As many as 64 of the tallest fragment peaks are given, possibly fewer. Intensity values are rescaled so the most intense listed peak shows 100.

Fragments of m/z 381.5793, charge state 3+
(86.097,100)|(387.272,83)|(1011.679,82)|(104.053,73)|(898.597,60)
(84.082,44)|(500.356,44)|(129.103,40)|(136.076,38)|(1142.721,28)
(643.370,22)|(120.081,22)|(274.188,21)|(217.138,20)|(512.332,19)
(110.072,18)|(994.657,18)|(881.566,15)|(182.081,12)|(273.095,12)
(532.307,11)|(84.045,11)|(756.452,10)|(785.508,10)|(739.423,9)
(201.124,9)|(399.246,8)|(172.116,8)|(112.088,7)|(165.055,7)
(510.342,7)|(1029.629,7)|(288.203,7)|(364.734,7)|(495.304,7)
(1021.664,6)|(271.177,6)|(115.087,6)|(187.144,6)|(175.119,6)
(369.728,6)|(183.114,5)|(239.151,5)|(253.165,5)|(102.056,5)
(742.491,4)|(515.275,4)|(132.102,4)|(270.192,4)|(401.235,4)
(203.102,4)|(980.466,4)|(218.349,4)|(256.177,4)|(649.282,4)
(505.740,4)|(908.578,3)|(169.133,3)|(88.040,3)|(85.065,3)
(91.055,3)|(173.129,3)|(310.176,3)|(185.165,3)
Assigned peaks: 132.102 (y1 +L) | 288.203 (y2 +R) | 387.272 (y3 +V) | 500.356 (y4 +L) | 742.491 (y6 +NK) | 898.597 (y7 +R) | 1011.679 (y8 +L) | 401.235 (b3 +MLR) | 201.124 (b3++) | 515.275 (b4 +N) | 643.370 (b5 +K) | 756.452 (b6 +L) | 270.192 (y2-H2O) | 271.177 (y2-NH3) | 881.566 (y7-NH3) | 994.657 (y8-NH3) | 739.423 (b6-NH3) | 369.728 (b6-H2O++) | 217.138 (a2) | 1142.721 (prec) | 256.177 (VR internal) | 399.246 (RNK internal) | 512.332 (LRNK internal) | 84.082 (imm K-NH3) | 86.097 (imm L/I) | 104.053 (imm M) | 112.088 (imm R-NH3)
Top candidate: MLRNKLVRL
ID confidence: firm, 99%
Close rivals: n/a
Formula: C50H95N17O11S | Theoretical neutral mass: 1141.7118 Da | Precursor mass error: +3.8 ppm | Cleavages seen: 8 of 8 | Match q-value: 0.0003 | Protein's organism: Homo sapiens | Observed mass: 1141.716 Da | Residues whose order the peaks leave open: none

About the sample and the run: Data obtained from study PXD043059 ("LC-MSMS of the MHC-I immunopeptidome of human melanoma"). The sample material stems from Homo sapiens. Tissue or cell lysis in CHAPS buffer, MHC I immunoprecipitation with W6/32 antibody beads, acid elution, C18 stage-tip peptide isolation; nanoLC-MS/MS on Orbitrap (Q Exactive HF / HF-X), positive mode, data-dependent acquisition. The sample: extract: MHC class I immunoprecipitated peptides. Digestion protocol: none (no protease).